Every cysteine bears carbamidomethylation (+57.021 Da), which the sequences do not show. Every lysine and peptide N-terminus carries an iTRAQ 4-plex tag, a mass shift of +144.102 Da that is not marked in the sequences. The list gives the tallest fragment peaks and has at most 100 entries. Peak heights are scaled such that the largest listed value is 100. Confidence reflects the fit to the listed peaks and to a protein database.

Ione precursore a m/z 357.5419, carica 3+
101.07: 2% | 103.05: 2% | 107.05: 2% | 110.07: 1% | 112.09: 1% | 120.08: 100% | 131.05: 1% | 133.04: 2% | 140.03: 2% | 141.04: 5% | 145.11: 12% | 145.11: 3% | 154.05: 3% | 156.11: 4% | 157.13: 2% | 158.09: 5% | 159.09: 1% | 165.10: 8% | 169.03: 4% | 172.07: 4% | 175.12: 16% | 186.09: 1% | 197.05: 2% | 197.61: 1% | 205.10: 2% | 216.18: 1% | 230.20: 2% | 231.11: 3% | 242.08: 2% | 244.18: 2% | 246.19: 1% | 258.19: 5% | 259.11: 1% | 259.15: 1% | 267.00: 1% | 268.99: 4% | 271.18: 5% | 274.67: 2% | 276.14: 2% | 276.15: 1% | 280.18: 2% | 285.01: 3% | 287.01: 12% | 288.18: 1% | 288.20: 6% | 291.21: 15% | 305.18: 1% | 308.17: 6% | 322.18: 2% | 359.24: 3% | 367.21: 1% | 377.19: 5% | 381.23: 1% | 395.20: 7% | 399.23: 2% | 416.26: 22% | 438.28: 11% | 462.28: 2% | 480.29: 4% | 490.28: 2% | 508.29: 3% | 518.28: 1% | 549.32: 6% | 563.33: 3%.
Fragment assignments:
175.12,y1
288.20,y2
359.24,y3
416.26,y4
563.33,y5
308.17,b1
395.20,b2
508.29,b3
158.09,y1-NH3
271.18,y2-NH3
399.23,y4-NH3
377.19,b2-H2O
490.28,b3-H2O
280.18,a1
367.21,a2
480.29,a3
205.10,int. FG
276.14,int. FGA
112.09,Imm-R-NH3
120.08,Imm-F
145.11,intact tag
Top candidate: YSLFGALR 99%
Formula: C48[13C]3H79N12[15N]O12 | Backbone bonds with an ion: 7 of 7 | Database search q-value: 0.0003 | Precursor neutral mass: 1069.604 Da | Order not fixed by the main ion series: none

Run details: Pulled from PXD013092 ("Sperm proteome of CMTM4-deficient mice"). The sample comes from Mus musculus. Conditions of this sample: material: sperm; itraq mix: Cmtm4 knockout and wild type. Proteins were proteolysed with trypsin. Note that the instrument was Q Exactive.